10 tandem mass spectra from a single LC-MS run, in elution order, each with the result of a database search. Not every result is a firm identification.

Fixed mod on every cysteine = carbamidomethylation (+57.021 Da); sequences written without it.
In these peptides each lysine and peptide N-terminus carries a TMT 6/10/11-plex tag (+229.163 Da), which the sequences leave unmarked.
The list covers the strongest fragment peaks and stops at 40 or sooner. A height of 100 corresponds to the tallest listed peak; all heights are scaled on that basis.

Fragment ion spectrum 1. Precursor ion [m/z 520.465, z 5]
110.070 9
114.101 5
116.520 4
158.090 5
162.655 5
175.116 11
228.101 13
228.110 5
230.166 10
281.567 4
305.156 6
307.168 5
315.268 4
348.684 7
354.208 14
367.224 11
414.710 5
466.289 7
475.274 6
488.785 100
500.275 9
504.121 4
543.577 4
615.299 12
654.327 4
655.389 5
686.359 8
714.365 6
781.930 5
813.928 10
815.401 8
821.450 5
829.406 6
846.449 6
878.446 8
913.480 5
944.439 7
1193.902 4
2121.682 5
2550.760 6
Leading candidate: no peptide assigned

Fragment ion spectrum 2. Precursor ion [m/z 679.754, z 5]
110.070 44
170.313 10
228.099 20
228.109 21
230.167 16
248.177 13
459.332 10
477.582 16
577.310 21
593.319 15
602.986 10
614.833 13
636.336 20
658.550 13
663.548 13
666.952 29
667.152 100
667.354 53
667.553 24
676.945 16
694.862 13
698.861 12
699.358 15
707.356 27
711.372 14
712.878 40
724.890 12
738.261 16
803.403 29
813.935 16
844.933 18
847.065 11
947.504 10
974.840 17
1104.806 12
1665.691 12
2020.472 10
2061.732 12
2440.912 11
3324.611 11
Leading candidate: unknown

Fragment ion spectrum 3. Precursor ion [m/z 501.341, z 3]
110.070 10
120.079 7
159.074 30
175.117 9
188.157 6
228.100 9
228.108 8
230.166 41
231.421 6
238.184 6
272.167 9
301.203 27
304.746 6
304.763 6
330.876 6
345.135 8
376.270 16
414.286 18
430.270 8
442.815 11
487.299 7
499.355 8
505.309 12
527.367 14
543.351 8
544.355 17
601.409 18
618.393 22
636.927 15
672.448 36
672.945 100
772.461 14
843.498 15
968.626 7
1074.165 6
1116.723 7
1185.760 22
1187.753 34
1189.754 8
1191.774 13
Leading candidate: ALLKLEK 90%
Modified residues: only the fixed ones | Monoisotopic mass: 1501.0212 Da | Source protein: COP9 signalosome complex subunit 1 (Gps1, Q99LD4) | Order taken from the database: none
Fragment matches: {"tag ion": 230.166, "b1": 301.203, "y1": 376.270, "b2": 414.286, "b4²⁺": 442.815, "y2-H2O": 487.299, "b5²⁺": 499.355, "y2": 505.309, "b3": 527.367, "y6²⁺": 601.409, "y3": 618.393}

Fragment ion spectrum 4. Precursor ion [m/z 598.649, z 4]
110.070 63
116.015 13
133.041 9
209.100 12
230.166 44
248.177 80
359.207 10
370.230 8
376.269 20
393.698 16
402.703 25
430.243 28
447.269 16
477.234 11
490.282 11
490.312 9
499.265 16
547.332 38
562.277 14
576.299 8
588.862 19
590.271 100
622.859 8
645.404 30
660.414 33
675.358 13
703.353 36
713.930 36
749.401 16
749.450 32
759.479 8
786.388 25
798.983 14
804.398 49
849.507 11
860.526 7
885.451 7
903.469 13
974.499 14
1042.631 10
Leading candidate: unidentified

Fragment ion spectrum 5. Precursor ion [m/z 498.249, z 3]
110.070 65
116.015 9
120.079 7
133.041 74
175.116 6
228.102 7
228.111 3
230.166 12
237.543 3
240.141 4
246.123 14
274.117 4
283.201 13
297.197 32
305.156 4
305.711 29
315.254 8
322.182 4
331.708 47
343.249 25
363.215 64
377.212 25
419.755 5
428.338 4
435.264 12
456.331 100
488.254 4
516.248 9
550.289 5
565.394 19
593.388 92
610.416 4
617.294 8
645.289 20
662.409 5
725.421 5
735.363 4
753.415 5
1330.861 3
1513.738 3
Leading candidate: no confident match

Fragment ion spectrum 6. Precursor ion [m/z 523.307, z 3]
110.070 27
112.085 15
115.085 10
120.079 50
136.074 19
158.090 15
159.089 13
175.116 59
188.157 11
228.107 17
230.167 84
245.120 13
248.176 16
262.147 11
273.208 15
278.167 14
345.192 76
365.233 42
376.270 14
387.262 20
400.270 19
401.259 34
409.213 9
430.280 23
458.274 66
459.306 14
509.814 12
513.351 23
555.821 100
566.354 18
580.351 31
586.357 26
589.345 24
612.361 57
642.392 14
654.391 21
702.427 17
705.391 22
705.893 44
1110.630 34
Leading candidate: no reliable match

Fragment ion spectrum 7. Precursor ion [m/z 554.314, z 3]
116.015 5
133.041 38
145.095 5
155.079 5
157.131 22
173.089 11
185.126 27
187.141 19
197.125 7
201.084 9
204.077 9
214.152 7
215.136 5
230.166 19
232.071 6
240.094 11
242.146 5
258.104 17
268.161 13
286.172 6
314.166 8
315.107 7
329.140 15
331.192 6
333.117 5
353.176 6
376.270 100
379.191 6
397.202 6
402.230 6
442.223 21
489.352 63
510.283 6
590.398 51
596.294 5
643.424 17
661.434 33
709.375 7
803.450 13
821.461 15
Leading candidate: unassigned

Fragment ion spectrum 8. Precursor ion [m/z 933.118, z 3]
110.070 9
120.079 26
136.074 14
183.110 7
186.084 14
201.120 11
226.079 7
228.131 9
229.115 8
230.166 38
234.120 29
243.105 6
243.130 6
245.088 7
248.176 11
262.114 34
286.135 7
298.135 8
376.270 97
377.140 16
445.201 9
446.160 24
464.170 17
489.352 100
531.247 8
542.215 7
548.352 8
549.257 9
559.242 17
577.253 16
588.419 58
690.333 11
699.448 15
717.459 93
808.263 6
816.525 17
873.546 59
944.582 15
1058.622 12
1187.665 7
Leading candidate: no peptide assigned

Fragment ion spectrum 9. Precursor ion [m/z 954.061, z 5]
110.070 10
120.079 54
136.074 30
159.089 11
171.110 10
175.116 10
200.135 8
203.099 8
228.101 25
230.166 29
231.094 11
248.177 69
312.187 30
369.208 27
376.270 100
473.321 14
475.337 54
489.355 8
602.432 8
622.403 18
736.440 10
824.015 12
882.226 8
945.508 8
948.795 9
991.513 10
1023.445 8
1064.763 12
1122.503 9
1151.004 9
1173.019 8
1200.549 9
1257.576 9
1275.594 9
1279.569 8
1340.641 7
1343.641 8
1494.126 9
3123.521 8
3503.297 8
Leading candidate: unknown

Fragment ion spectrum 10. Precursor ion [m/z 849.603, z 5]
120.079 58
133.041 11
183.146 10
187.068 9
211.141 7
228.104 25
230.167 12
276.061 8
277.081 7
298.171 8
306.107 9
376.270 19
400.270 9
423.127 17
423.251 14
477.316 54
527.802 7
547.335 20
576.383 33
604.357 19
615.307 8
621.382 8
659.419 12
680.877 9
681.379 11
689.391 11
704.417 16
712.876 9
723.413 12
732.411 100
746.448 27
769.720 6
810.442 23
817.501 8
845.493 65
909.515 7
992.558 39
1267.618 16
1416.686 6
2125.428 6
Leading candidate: no peptide assigned

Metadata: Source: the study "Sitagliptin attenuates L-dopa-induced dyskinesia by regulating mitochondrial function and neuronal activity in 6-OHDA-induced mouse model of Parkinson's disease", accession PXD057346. Species: Mus musculus. The sample: run type: fraction series; material: striatum; mixed conditions: vehicle + L-dopa and sitagliptin + L-dopa; fraction: fraction 07. The proteins underwent trypsin digestion. Fragment spectra were generated by HCD and measured on Orbitrap Exploris 240.